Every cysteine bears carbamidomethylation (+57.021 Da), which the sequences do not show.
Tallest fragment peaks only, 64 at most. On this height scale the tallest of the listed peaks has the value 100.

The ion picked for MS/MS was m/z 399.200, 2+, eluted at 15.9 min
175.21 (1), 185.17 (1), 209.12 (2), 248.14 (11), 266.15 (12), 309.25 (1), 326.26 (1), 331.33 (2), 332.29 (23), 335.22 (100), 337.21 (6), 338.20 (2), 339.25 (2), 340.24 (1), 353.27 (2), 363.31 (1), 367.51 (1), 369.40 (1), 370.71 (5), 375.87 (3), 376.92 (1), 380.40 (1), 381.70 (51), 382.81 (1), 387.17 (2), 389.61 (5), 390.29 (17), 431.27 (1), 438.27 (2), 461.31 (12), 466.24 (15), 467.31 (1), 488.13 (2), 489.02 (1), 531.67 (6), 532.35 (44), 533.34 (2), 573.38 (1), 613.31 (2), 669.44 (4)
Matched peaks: 332.29 y2+ +FR(+10), 461.31 y3+ +E, 532.35 y4+ +A, 669.44 y5+ +H, 335.22 y5++, 370.71 y6++ +A, 266.15 b3+ +GAH, 337.21 b4+ +A, 466.24 b5+ +E, 248.14 b3-H2O+, 390.29 precursor-H2O++, 467.31 b5+ M+1, 533.34 y4+ M+1
Best candidate: GAHAEFR(+10)
Confidence: firm
Elemental formula: C28[13C]6H50N8[15N]4O10; Theoretical neutral mass: 796.3856 Da; Intensity explained: 72%; Bond coverage: 5 of 6; Protein match: Bacterial non-heme ferritin (ftnA, Q99SZ3); Protein positions: 65-71; Observed mass: 796.385 Da; Residues whose order the peaks leave open: F6-R7

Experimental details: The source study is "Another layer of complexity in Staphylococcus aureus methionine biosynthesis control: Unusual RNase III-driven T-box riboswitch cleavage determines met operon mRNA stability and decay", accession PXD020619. The sample analysed here came from Staphylococcus aureus subsp. aureus str. Newman. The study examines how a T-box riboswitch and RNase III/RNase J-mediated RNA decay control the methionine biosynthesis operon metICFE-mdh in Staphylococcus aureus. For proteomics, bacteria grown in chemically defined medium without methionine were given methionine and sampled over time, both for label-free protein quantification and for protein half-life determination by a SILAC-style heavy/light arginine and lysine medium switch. Proteins were cut into peptides with trypsin. The technique used to fragment the peptides was CID. The fragment scans are low resolution (about ±0.5 m/z).